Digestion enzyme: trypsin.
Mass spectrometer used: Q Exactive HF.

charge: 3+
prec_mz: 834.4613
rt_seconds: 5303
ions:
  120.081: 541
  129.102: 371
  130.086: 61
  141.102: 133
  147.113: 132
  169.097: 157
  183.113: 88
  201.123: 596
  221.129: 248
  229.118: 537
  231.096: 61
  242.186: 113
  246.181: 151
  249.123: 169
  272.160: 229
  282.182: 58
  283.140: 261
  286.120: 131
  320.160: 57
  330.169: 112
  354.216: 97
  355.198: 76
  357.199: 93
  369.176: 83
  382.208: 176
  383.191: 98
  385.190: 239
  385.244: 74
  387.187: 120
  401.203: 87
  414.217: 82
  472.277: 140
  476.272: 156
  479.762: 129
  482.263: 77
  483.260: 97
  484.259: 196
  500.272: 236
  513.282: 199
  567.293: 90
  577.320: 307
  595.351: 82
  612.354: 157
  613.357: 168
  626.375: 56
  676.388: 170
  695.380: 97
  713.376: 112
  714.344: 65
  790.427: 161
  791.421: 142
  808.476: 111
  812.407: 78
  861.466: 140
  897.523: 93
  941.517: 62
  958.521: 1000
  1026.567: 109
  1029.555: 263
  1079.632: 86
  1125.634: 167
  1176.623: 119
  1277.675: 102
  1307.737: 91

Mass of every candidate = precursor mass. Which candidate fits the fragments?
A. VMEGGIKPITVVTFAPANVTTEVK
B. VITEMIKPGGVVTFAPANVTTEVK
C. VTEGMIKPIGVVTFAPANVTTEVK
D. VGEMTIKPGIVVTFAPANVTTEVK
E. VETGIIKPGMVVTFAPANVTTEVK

Option E. Matched b and y ion counts: 14 for A, 14 for B, 17 for C, 14 for D and 19 for E.

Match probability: 0.99
Fragment ions:
147.11,y1
246.18,y2
476.27,y4
577.32,y5
676.39,y6
790.43,y7
861.47,y8
958.52,y9
479.76,y9(2+)
1029.56,y10
1176.62,y11
1277.68,y12
229.12,b2
330.17,b3
387.19,b4
500.27,b5
613.36,b6
1026.57,b10
1125.63,b11
129.10,y1-H2O
130.09,y1-NH3
369.18,b4-H2O
482.26,b5-H2O
595.35,b6-H2O
1307.74,b13-H2O
201.12,a2
472.28,a5
141.10,int. AP-CO
169.10,int. AP
221.13,int. TF-CO
231.10,int. ET
242.19,int. IK
249.12,int. TF
272.16,int. TGI
283.14,int. PAN
286.12,int. PGM
320.16,int. TFA
382.21,int. PANV
385.19,int. PGMV
385.24,int. TGII
401.20,int. ETGI
414.22,int. KPGM
483.26,int. PANVT
484.26,int. PGMVV
120.08,F immonium